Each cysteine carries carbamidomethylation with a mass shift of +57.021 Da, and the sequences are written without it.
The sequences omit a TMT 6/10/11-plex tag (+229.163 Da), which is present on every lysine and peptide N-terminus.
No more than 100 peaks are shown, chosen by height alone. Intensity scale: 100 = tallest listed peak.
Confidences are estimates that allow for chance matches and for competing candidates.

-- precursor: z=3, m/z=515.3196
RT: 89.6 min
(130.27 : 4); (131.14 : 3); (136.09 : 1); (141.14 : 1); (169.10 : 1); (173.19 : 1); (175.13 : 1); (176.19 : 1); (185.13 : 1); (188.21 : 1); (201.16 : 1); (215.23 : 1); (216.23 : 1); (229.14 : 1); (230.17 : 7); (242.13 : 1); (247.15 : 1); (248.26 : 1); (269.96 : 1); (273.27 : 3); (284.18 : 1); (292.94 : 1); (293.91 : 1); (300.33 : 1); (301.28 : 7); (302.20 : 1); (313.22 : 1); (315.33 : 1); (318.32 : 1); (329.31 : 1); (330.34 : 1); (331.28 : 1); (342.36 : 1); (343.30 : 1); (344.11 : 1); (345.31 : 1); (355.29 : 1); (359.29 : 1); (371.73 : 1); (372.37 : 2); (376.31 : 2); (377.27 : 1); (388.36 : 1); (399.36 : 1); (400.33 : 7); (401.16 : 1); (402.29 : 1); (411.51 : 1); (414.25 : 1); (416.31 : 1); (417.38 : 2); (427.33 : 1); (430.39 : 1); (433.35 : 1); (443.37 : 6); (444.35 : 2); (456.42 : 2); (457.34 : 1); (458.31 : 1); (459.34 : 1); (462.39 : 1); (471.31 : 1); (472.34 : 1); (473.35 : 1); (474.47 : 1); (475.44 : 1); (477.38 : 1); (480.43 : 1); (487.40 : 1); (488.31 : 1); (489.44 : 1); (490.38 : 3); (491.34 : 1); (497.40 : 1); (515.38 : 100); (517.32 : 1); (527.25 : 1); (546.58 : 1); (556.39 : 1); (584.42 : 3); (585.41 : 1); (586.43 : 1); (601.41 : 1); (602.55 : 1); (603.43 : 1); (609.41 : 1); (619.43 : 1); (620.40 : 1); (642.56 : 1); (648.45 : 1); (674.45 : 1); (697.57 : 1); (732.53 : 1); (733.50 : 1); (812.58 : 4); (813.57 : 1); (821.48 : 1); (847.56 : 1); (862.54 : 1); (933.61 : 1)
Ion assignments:
| m/z | ion |
|---|---|
| 376.31 | y1 +K |
| 490.38 | y2 +N |
| 619.43 | y3 +E |
| 732.53 | y4 +L |
| 847.56 | y5 +D |
| 456.42 | b2 +IL |
| 584.42 | b3 +Q |
| 292.94 | b3^2+ |
| 697.57 | b4 +L |
| 812.58 | b5 +D |
| 359.29 | y1-17 |
| 473.35 | y2-17 |
| 315.33 | a1 |
| 377.27 | y1 isotope |
| 457.34 | b2 isotope |
| 474.47 | y2-17 isotope |
| 491.34 | y2 isotope |
| 585.41 | b3 isotope |
| 620.40 | y3 isotope |
| 813.57 | b5 isotope |
Interpretation: ILQLDLENK
P(correct): 99%
Alternatives: none
Modified residues: only the fixed ones; Calculated mass: 1542.9387 Da; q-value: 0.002; Observed mass: 1542.937 Da; Residues whose order the peaks leave open: I1-L2

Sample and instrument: Species: Homo sapiens. The peptides result from digestion with trypsin. Fragmentation was carried out by HCD, with Orbitrap Fusion as the instrument. Fragments were measured at unit resolution, so match them within 0.5 m/z.